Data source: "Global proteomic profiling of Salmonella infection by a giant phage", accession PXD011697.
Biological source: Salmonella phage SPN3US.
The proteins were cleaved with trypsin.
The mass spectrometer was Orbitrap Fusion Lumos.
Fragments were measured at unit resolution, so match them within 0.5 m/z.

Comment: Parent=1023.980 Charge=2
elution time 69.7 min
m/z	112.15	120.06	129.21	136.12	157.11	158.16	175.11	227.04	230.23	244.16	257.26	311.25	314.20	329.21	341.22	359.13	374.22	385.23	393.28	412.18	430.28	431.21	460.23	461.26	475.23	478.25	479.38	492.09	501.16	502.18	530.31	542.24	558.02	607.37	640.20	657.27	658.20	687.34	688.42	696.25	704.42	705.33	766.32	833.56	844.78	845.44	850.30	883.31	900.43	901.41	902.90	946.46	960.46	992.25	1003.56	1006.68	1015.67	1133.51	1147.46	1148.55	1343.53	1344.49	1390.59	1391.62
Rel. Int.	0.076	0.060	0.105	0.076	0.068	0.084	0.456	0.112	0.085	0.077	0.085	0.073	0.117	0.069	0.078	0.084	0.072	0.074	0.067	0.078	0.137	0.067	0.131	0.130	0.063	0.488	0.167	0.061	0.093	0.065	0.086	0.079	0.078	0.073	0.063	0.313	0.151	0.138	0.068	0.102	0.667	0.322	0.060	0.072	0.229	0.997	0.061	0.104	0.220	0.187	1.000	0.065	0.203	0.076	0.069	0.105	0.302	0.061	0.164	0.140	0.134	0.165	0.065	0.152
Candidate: AGDDAARPEW[+31.9898]LEPEFGVR 0.90
Chemical formula: C89H131N25O31 | Explained intensity: 59% | Observed mass: 2045.945 Da | Order not shown by the fragments: A1-D3, P8-E9, F15-V17
Fragment annotation: imm. F 120.06, y1-H2O 157.11, y1-NH3 158.16, y1 175.11, b3-NH3 227.04, b3 244.16, y3-NH3 314.20, b4-H2O 341.22, b4 359.13, b5-H2O 412.18, b5 430.28, y4-H2O 460.23, y4 478.25, y4 13C 479.38, b6 501.16, y5 607.37, b7-NH3 640.20, b7 657.27, b7 13C 658.20, y6-NH3 687.34, y6-NH3 13C 688.42, y6 704.42, y6 13C 705.33, y7 833.56, y14²⁺ 844.78, b9 883.31, y15²⁺ 902.90, y8 946.46, y9-NH3 1147.46, y9-NH3 13C 1148.55, b12 1343.53, y11 1390.59